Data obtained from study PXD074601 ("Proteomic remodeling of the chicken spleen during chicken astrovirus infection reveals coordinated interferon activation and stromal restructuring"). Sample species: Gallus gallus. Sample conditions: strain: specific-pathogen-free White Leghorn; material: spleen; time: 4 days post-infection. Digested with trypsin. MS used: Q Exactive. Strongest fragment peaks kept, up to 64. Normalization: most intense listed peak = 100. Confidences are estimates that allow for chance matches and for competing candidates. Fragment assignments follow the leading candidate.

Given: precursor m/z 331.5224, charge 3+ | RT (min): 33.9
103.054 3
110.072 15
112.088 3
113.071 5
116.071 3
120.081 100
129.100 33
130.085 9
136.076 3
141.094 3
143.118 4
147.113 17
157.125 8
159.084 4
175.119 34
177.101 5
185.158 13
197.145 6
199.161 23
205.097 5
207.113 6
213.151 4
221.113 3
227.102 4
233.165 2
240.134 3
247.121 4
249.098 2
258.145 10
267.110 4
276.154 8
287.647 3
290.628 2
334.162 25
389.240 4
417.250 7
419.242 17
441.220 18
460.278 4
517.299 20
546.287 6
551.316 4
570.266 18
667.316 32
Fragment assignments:
imm(H): 110.072
imm(R-NH3): 112.088
y1: 175.119
y3 2+: 221.113
y5 2+: 334.162
y3: 441.220
y4: 570.266
y5: 667.316
Candidate: VLIPEHER, probability 95%
Mods: none | Theoretical neutral mass: 991.5451 Da | Precursor error: +0.3 ppm | Bonds covered: 4 of 7 | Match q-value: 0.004 | Measured neutral mass: 991.545 Da | Stretches of unproven order: V1-I3, H6-E7